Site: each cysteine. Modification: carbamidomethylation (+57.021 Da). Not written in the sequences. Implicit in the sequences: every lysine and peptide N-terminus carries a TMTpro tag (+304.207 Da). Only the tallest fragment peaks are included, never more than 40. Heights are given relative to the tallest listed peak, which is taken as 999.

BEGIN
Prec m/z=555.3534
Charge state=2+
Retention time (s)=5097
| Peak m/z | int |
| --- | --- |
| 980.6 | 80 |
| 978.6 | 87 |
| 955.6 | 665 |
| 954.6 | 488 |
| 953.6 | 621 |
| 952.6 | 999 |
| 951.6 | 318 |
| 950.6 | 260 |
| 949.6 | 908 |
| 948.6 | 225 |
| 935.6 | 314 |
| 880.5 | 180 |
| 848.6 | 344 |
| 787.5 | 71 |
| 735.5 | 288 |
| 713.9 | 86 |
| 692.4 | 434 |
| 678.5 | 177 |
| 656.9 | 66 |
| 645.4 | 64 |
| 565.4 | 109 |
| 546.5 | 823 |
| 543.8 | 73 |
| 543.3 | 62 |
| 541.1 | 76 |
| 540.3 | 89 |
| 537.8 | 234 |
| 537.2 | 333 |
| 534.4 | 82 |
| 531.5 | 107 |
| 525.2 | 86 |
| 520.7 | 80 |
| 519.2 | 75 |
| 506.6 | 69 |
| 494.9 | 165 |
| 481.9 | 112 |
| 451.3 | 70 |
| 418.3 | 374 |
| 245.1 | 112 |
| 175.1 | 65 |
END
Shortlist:
1. IFLGLSR (firm, 99%)
Mods: only the fixed ones; Elemental formula: C46[13C]7H89N11[15N]2O12; Error: -0.6 ppm; Cleavages seen: 6 of 6; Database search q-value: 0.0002; Stretches of unproven order: none
Assigned peaks: 546.5 [precursor-H2O++], 692.4 [y6], 418.3 [b1], 848.6 [b5], 935.6 [b6], 735.5 [b4], 678.5 [b3], 245.1 [y2-NH3], 565.4 [b2], 175.1 [y1]

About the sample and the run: The sample analysed here came from Streptomyces formicae. enzyme=trypsin. Acquisition: CID on Orbitrap Eclipse. Fragment masses are of low resolution, good to about 0.5 m/z.